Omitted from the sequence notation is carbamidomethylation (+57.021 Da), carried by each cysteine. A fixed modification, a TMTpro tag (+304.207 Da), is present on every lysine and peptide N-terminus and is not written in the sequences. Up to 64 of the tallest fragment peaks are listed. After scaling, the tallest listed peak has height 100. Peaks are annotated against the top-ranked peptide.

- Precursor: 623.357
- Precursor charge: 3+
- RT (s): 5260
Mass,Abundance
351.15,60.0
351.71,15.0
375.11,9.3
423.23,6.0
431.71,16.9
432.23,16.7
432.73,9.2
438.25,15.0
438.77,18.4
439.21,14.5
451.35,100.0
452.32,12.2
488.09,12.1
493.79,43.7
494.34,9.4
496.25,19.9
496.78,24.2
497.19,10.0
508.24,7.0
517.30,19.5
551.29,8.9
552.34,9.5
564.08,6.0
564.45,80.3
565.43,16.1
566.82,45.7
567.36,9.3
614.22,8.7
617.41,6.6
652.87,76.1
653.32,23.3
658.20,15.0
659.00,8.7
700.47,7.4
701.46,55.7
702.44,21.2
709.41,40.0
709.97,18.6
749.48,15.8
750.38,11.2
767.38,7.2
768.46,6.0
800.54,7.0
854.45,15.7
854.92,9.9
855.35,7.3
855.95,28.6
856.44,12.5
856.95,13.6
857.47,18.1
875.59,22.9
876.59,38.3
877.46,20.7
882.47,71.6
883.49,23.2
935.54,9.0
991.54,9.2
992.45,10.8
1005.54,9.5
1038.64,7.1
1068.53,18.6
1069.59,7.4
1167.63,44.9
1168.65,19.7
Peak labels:
  451.35 y1
  564.45 y2
  701.46 y3
  800.54 y4
  493.79 y5(2+)
  551.29 y6(2+)
  567.36 b2
  767.38 b4
  882.47 b5
  1068.53 b6
  1167.63 b7
  652.87 b8(2+)
  709.41 b9(2+)
  749.48 b4-18
  700.47 b9-18(2+)
  617.41 prec-18(3+)
  452.32 y1+i
  565.43 y2+i
  702.44 y3+i
  883.49 b5+i
  1069.59 b6+i
  1168.65 b7+i
Candidate: DFTVDWVHLK
Posterior probability: 99%
Modifications: only the fixed ones; Formula: C76[13C]14H136N16[15N]4O22; Monoisotopic mass: 1867.0489 Da; Intensity explained: 51%; Source protein: Pup--protein ligase (pafA, A0ABY3WNA6); Position in protein: 415-424

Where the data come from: organism=Streptomyces formicae. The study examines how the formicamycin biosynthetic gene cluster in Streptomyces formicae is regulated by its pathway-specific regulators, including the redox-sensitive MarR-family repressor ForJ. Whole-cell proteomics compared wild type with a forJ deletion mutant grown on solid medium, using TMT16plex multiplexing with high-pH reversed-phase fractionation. Experimental condition: material: whole-cell biomass; medium: SFM agar; time: 5 days growth. Proteins were digested with trypsin. Precursors were fragmented using CID; instrument: Orbitrap Eclipse. Low-resolution MS/MS; allow 0.5 m/z on fragment masses.